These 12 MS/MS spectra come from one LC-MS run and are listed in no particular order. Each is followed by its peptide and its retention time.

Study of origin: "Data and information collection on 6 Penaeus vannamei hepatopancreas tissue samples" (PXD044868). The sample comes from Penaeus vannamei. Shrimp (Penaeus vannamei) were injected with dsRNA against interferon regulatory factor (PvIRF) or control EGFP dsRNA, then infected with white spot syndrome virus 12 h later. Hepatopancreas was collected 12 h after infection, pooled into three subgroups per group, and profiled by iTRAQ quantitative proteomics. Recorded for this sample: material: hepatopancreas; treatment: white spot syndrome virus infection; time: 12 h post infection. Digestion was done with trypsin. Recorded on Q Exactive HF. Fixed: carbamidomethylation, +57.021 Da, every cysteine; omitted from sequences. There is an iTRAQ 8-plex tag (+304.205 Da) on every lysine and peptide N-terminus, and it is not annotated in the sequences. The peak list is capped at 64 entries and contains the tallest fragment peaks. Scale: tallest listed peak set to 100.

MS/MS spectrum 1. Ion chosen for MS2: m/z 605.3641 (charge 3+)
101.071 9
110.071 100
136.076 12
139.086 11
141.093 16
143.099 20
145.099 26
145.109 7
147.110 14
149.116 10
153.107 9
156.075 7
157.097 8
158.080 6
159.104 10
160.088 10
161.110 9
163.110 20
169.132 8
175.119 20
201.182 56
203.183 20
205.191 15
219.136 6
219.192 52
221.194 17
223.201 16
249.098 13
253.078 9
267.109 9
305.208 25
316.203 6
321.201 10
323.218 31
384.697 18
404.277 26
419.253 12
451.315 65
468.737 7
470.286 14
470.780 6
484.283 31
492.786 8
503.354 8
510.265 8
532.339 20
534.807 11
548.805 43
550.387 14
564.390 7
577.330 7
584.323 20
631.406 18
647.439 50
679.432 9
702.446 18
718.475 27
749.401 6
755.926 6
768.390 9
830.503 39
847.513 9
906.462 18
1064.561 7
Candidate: VQVAQHEAPVK - confident
Fragment annotation: y1+ (451.315) | y2+ (550.387) | y3+ (647.439) | y4+ (718.475) | y5+ (847.513) | y6++ (492.786) | b1+ (404.277) | b2+ (532.339) | b3+ (631.406) | b4+ (702.446) | b5+ (830.503) | b6++ (484.283) | b7++ (548.805) | b8++ (584.323) | internal HE-H2O (249.098) | internal HE (267.109) | imm(Q) (101.071) | imm(H) (110.071)
Elution time: 25.4 minutes

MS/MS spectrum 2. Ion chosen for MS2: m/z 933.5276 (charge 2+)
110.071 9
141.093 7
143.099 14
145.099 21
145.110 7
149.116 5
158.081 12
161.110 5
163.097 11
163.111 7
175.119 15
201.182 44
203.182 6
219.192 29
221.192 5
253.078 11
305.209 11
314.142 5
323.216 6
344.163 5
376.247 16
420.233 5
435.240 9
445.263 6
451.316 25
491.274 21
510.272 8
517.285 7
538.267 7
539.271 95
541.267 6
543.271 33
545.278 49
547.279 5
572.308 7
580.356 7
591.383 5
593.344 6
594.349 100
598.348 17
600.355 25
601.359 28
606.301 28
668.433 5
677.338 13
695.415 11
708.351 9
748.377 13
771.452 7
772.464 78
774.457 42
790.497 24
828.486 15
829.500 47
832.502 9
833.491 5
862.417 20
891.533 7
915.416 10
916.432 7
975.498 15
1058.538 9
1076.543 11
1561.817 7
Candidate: ADDAANLTPLEK - confident
Fragment annotation: y1+ (451.316) | y2+ (580.356) | y4+ (790.497) | y5+ (891.533) | b1+ (376.247) | b2+ (491.274) | b3+ (606.301) | b4+ (677.338) | b5+ (748.377) | b6+ (862.417) | b7+ (975.498) | b8+ (1076.543) | b8-H2O+ (1058.538) | whole tag (305.209)
Elution time: 35.8 minutes

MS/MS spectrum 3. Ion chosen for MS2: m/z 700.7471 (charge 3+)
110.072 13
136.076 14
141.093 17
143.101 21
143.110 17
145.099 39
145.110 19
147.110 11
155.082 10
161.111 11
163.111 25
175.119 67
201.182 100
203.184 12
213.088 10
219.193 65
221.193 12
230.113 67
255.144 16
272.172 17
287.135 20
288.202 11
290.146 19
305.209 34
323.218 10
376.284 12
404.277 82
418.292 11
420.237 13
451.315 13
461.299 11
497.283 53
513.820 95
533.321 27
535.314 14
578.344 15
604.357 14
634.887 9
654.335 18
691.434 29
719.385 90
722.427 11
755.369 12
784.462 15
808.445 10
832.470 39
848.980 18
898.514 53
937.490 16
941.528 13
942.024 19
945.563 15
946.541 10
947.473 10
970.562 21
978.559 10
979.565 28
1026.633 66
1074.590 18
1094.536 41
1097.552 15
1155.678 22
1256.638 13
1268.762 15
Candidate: VEADILEPKPQPR - confident
Fragment annotation: y1+ (175.119) | y2+ (272.172) | y4+ (497.283) | y6+ (1026.633) | y6++ (513.820) | y7+ (1155.678) | y7++ (578.344) | y8+ (1268.762) | y8++ (634.887) | y9++ (691.434) | y11++ (784.462) | y12++ (848.980) | b1+ (404.277) | b2+ (533.321) | b3+ (604.357) | b4+ (719.385) | b5+ (832.470) | b6+ (945.563) | b7+ (1074.590) | y2-NH3+ (255.144) | a1+ (376.284)
Elution time: 35.1 minutes

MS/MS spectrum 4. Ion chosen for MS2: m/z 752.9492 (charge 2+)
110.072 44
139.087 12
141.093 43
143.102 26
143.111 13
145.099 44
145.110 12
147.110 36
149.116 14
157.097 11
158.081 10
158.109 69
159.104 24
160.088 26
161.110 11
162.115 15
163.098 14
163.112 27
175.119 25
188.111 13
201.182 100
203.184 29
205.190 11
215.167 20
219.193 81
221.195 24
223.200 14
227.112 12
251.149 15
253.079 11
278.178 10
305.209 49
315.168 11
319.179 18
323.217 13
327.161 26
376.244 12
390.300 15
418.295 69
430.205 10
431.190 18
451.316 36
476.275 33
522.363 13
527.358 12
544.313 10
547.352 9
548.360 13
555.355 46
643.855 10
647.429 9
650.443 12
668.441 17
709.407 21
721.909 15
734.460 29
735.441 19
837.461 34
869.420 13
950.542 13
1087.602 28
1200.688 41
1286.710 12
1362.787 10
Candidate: IHIGEEAK - confident
Fragment annotation: y1+ (451.316) | y5+ (837.461) | y6+ (950.542) | y7+ (1087.602) | y7++ (544.313) | b1+ (418.295) | b2+ (555.355) | b3+ (668.441) | a1+ (390.300) | a2+ (527.358) | imm(H) (110.072)
Elution time: 27.1 minutes

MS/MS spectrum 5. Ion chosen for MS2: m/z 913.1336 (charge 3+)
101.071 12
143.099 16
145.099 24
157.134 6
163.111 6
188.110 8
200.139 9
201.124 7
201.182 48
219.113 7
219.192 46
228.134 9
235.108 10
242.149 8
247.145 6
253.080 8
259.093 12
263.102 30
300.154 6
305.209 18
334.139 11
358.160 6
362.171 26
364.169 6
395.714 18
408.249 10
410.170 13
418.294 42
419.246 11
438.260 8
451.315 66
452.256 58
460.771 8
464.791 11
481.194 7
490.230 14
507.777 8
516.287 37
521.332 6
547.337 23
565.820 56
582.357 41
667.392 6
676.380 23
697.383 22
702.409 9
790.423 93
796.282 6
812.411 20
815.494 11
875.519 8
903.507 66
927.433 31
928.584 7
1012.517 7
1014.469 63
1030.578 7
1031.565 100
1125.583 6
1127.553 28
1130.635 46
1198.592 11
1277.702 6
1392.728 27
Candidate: IEENIQVFDFALSDDDMK - confident
Fragment annotation: y1+ (451.315) | y2+ (582.357) | y3+ (697.383) | y4+ (812.411) | y5+ (927.433) | y6+ (1014.469) | y7+ (1127.553) | y8+ (1198.592) | b1+ (418.294) | b2+ (547.337) | b3+ (676.380) | b4+ (790.423) | b5+ (903.507) | b6+ (1031.565) | b7+ (1130.635) | b8+ (1277.702) | b9+ (1392.728) | internal NI-CO (200.139) | internal LS (201.124) | internal FA (219.113) | internal NI (228.134) | internal FD-CO (235.108) | internal IQ (242.149) | internal VF (247.145) | internal EE (259.093) | internal FD (263.102) | internal DFA (334.139) | internal VFD (362.171) | internal FDF (410.170) | internal QVFD (490.230) | imm(Q) (101.071) | whole tag (305.209)
Elution time: 55.6 minutes

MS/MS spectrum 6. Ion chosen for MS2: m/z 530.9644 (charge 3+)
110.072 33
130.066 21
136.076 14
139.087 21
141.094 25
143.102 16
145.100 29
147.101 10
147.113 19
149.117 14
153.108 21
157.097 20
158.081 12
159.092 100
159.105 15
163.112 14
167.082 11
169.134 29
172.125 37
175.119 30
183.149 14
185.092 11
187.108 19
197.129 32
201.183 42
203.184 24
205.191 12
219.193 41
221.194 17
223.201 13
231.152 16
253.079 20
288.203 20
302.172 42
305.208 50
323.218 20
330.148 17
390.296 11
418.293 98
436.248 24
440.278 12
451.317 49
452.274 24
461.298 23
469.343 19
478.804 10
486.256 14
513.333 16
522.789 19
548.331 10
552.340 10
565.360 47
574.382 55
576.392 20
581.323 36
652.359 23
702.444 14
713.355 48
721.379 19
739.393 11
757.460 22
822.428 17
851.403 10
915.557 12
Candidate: FEASTWNK - confident
Fragment annotation: y1+ (451.317) | y2+ (565.360) | b2+ (581.323) | b3+ (652.359) | b4+ (739.393) | y2-NH3+ (548.331) | b4-H2O+ (721.379) | b5-H2O+ (822.428) | imm(W) (159.092)
Elution time: 36.0 minutes

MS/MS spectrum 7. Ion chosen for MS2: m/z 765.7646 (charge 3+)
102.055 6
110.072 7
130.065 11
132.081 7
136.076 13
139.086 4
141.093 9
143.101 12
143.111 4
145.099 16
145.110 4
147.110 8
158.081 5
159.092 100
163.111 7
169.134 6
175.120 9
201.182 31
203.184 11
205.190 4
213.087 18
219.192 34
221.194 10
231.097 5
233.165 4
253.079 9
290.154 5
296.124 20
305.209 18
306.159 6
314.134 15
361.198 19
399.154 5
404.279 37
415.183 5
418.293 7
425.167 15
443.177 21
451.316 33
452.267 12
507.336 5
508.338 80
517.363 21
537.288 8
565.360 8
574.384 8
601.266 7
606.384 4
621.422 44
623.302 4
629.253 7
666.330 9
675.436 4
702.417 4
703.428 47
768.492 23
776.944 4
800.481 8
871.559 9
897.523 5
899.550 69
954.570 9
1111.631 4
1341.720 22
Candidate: VIGEPVPDTEWFLGK - confident
Fragment annotation: y1+ (451.316) | y2+ (508.338) | y3+ (621.422) | y4+ (768.492) | y5+ (954.570) | b1+ (404.279) | b2+ (517.363) | b3+ (574.384) | b4+ (703.428) | b5+ (800.481) | b6+ (899.550) | b8+ (1111.631) | b10+ (1341.720) | a4+ (675.436) | a6+ (871.559) | internal PD (213.087) | internal TE (231.097) | internal PDT-H2O (296.124) | internal PDT (314.134) | internal PDTE (443.177) | internal PDTEW (629.253) | imm(E) (102.055) | imm(W) (159.092)
Elution time: 54.1 minutes

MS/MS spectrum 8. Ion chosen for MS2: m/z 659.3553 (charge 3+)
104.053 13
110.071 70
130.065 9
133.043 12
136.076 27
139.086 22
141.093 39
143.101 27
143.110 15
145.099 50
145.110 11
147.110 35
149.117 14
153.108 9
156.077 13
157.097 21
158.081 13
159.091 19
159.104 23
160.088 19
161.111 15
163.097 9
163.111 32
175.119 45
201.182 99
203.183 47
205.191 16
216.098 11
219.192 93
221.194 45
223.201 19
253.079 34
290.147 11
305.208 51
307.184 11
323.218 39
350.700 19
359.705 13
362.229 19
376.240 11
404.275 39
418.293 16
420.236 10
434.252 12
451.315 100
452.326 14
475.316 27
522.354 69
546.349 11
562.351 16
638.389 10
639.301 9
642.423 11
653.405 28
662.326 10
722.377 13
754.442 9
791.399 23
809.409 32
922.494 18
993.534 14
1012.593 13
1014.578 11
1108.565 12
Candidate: GLSCSLADNTMAK - confident
Fragment annotation: y1+ (451.315) | y2+ (522.354) | y3+ (653.405) | y4+ (754.442) | b1+ (362.229) | b2+ (475.316) | b3+ (562.351) | b4+ (722.377) | b5+ (809.409) | b6+ (922.494) | b7+ (993.534) | b8+ (1108.565) | b5-H2O+ (791.399) | imm(M) (104.053) | imm(C(cam)) (133.043)
Elution time: 35.1 minutes

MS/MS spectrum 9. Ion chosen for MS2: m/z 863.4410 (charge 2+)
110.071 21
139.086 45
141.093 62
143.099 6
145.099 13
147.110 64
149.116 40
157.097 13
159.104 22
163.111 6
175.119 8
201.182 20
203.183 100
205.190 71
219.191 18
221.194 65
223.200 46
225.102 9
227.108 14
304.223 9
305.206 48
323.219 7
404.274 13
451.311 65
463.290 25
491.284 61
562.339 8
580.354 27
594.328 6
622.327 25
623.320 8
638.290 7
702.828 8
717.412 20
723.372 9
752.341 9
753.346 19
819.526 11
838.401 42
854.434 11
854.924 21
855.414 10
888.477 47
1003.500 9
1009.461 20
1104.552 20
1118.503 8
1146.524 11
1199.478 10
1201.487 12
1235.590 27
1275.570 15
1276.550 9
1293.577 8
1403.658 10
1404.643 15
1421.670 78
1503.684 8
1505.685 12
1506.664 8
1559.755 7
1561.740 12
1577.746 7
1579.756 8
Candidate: WMTDGNHEK - confident
Fragment annotation: y1+ (451.311) | y2+ (580.354) | y3+ (717.412) | y5+ (888.477) | y6+ (1003.500) | y7+ (1104.552) | y8+ (1235.590) | b1+ (491.284) | b2+ (622.327) | b3+ (723.372) | b4+ (838.401) | b6+ (1009.461) | b7+ (1146.524) | b8+ (1275.570) | b8++ (638.290) | y2-H2O+ (562.339) | a1+ (463.290) | a2+ (594.328) | precursor-H2O++ (854.434) | precursor-NH3++ (854.924) | imm(H) (110.071)
Elution time: 27.8 minutes

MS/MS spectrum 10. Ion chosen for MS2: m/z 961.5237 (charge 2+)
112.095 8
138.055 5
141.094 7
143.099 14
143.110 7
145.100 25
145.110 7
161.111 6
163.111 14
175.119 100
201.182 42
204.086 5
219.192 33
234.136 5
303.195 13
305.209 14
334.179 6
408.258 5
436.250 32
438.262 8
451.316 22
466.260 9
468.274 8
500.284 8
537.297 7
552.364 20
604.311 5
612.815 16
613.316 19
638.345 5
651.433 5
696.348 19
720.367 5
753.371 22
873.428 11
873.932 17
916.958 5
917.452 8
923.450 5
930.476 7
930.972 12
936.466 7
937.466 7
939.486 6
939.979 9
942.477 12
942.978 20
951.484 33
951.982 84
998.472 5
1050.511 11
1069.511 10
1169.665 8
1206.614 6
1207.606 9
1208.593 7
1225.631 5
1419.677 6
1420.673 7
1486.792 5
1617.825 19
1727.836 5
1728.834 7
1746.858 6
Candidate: MTTDSTGATTVTK - confident
Fragment annotation: y1+ (451.316) | y2+ (552.364) | y3+ (651.433) | y9+ (1169.665) | y12+ (1486.792) | b1+ (436.250) | b2+ (537.297) | b3+ (638.345) | b4+ (753.371) | b7+ (998.472) | b8+ (1069.511) | b6-H2O+ (923.450) | a1+ (408.258) | whole tag (305.209)
Elution time: 25.9 minutes

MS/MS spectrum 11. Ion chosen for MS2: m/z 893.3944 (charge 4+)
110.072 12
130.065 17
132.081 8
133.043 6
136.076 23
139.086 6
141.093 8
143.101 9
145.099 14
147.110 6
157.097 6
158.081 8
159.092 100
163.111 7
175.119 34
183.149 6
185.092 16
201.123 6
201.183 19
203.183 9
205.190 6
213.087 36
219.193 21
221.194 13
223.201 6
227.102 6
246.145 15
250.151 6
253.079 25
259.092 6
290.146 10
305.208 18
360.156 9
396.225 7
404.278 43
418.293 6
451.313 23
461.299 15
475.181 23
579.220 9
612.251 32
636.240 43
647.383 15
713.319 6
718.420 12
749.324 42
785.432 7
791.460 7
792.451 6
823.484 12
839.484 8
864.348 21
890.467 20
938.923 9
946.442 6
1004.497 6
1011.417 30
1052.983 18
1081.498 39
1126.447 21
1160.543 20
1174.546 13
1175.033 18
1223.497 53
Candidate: VGWAGDGQTCGPDRDLDGWPDFDLGCEDR - confident
Fragment annotation: y1+ (175.119) | y2+ (290.146) | y4+ (579.220) | y5+ (636.240) | y6+ (749.324) | y7+ (864.348) | y8+ (1011.417) | y9+ (1126.447) | y10+ (1223.497) | y10++ (612.251) | b1+ (404.278) | b2+ (461.299) | b3+ (647.383) | b4+ (718.420) | b6+ (890.467) | b15++ (938.923) | b17++ (1052.983) | b18++ (1081.498) | b19++ (1174.546) | internal PD-CO (185.092) | internal PD (213.087) | internal PDF (360.156) | internal PDFD (475.181) | imm(C(cam)) (133.043) | imm(W) (159.092)
Elution time: 52.1 minutes

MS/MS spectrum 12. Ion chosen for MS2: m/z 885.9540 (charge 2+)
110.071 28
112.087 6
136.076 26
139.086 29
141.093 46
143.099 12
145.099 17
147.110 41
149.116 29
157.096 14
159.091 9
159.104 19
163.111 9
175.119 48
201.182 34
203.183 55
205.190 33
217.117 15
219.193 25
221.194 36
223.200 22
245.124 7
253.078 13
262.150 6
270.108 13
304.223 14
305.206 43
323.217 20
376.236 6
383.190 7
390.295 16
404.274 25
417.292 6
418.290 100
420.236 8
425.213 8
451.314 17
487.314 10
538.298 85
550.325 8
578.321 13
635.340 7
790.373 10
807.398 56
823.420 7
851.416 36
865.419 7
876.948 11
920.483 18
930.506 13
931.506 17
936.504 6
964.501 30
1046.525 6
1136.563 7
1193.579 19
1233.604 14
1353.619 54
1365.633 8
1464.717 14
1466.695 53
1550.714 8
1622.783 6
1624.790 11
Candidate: LCGSEIPGDIYSR - confident
Fragment annotation: y1+ (175.119) | y2+ (262.150) | y3+ (425.213) | y4+ (538.298) | y7+ (807.398) | y8+ (920.483) | y10+ (1136.563) | y11+ (1193.579) | y12+ (1353.619) | b1+ (418.290) | b2+ (578.321) | b3+ (635.340) | b5+ (851.416) | b6+ (964.501) | b9+ (1233.604) | y2-NH3+ (245.124) | y7-NH3+ (790.373) | a1+ (390.295) | a2+ (550.325) | a5+ (823.420) | a6+ (936.504) | precursor-H2O++ (876.948) | internal PGD (270.108) | internal IPGD (383.190) | imm(R-NH3) (112.087) | imm(Y) (136.076)
Elution time: 40.9 minutes